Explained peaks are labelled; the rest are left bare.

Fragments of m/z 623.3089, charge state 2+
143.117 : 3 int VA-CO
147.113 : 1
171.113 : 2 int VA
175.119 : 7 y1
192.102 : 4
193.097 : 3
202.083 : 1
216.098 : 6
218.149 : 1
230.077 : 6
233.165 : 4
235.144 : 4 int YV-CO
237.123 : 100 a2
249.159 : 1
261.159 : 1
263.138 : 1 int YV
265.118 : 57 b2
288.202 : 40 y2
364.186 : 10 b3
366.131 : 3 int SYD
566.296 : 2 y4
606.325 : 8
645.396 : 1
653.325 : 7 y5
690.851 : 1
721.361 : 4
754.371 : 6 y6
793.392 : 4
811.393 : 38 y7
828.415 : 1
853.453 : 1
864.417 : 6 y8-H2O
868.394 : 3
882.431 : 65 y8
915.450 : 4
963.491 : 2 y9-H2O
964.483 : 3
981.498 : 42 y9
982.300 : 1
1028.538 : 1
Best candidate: TYVAGTSYDLR (confident, 99%)
Monoisotopic mass: 1244.6037 Da; Cleavages seen: 8 of 10; Species: Bdellovibrio bacteriovorus

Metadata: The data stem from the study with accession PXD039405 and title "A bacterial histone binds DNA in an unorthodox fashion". Sample conditions: organism: Bdellovibrio bacteriovorus; material: cells; extract: whole cell extract; method: Q Exactive, HCD, 120 min gradient. Digestion was done with trypsin. Fragmented by HCD.